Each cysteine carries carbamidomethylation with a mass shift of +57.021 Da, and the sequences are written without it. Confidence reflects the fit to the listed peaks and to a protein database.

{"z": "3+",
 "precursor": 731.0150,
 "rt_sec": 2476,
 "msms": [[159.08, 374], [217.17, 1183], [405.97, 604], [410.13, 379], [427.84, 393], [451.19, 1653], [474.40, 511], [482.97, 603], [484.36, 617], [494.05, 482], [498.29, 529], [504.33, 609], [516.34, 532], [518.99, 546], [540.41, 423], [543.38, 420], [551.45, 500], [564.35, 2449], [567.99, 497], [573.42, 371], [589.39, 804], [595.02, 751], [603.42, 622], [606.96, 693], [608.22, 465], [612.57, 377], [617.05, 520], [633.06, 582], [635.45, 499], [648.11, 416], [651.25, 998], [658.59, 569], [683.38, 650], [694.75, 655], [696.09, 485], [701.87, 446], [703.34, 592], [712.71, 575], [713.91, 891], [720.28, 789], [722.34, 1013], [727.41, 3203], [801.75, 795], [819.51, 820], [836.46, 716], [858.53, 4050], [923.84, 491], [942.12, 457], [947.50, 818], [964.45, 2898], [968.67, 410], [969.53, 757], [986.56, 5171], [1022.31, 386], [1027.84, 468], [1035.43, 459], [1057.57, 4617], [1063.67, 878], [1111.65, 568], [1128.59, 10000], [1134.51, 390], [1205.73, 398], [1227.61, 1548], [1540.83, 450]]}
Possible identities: {"IMDGSFANQVAAQMYLFER": 0.99}
Modified residues: none
Theoretical neutral mass: 2190.0238 Da
Explained intensity: 68%
Neutral mass: 2190.023 Da
Residues the ladder does not order: I1-S5, F17-R19
Fragment ions:
451.19: y3
564.35: y4
727.41: y5
858.53: y6
986.56: y7
1057.57: y8
1128.59: y9
1227.61: y10
1540.83: y13
504.33: b5
651.25: b6
722.34: b7
836.46: b8
964.45: b9
482.97: b9^2
1063.67: b10
1134.51: b11
567.99: b11^2
1205.73: b12
603.42: b12^2
969.53: y7-17
819.51: b8-17
947.50: b9-17
217.17: a2

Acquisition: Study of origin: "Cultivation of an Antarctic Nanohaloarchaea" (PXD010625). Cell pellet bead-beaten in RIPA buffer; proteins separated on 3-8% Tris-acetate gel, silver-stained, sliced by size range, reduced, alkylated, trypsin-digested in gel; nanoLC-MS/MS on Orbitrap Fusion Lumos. The sample: run type: fraction series; organism: Candidatus Nanohaloarchaeum antarcticus with Halorubrum lacusprofundi (enrichment co-culture); material: cells (whole cell protein extract); extract: SDS-PAGE gel slice, in-gel trypsin digest; fraction: gel slice 52-95 kDa. Protein cleavage by trypsin. Spectra from Orbitrap Fusion Lumos. Fragments were measured at unit resolution, so match them within 0.5 m/z.